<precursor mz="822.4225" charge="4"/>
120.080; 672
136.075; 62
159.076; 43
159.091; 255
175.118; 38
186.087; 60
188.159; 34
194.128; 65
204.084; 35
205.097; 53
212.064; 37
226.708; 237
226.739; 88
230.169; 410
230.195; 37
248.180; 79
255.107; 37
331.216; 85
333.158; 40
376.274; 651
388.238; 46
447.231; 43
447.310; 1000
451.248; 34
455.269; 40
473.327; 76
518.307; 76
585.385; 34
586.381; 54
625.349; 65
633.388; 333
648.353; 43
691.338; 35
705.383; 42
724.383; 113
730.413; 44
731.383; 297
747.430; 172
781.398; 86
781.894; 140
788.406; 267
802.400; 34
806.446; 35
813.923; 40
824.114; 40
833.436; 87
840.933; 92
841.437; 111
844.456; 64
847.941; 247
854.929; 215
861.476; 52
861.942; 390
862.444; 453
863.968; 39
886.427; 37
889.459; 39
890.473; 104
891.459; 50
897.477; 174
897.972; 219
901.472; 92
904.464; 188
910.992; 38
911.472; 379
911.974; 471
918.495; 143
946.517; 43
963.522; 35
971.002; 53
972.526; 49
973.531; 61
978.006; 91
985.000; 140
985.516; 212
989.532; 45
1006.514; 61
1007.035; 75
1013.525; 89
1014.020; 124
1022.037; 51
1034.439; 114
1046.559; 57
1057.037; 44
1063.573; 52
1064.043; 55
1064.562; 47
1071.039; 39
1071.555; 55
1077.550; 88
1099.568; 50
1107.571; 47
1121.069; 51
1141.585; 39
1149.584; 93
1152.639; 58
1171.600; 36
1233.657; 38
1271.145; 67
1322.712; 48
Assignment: [TMT6plex]-TGPYGQIFRPDNFVFGQSGAGNNWAK[TMT6plex]
Conf.: secure, 99%
Error: -3.5 ppm
Share of listed intensity explained: 65%
Backbone bonds with an ion: 22 of 25
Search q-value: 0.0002
Order not fixed by the main ion series: P3-Y4, F8-R9, P10-D11
Identified fragments:
mz,ion
376.274,y(1) +K[TMT6plex]
447.310,y(2) +A
633.388,y(3) +W
747.430,y(4) +N
861.476,y(5) +N
918.495,y(6) +G
989.532,y(7) +A
1046.559,y(8) +G
331.216,b(1) +[TMT6plex]-T
388.238,b(2) +G
648.353,b(4) +PY
705.383,b(5) +G
833.436,b(6) +Q
946.517,b(7) +I
625.349,b(9)++ +FR
731.383,b(11)++ +PD
788.406,b(12)++ +N
861.942,b(13)++ +F
911.472,b(14)++ +V
985.000,b(15)++ +F
1013.525,b(16)++ +G
1077.550,b(17)++ +Q
1121.069,b(18)++ +S
1149.584,b(19)++ +G
730.413,y(4)-NH3
844.456,y(5)-NH3
901.472,y(6)-NH3
904.464,y(15)-H2O++
186.087,int(GQ)
205.097,int(FG)
333.158,int(FGQ)
120.080,imm. F
136.075,imm. Y
159.091,imm. W
230.169,cleaved tag
862.444,b(13)++ isotope
911.974,b(14)++ isotope
985.516,b(15)++ isotope
1014.020,b(16)++ isotope

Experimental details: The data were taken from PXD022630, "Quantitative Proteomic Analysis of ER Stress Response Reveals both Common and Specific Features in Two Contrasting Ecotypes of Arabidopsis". Sample: Arabidopsis thaliana. Conditions of this sample: material: whole seedlings. Proteolytic enzyme: trypsin. Data were collected with HCD fragmentation on Q Exactive.